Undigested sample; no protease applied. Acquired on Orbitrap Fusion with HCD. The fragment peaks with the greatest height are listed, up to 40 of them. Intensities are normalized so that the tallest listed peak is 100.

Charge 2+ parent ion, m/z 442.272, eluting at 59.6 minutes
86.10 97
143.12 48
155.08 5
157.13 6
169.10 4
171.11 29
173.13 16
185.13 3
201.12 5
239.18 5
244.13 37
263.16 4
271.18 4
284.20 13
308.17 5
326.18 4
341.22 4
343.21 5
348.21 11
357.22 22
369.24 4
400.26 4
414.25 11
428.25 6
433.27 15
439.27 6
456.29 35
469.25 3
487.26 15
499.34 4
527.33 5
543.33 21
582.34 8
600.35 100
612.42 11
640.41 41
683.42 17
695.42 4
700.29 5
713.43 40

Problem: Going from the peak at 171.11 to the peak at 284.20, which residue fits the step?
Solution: Delta = 113.09; match: leucine or isoleucine (L/I) (residue mass 113.08).

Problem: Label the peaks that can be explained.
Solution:
mz,ion
86.10,immonium L/I
143.12,a2
169.10,internal PA
171.11,b2
263.16,y5-H2O^2
271.18,y2-NH3
284.20,b3
341.22,b4
348.21,y7-H2O^2
357.22,y7^2
400.26,a5
428.25,b5
433.27,parent-H2O^2
439.27,y4-NH3
456.29,y4
543.33,y5
582.34,y6-H2O
600.35,y6
695.42,y7-H2O
713.43,y7

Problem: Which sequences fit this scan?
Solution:
1. GLLGSPARL: firm, 99%

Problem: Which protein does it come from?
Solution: Protein FAM131A (FAM131A, Q6UXB0), residues 263 to 271.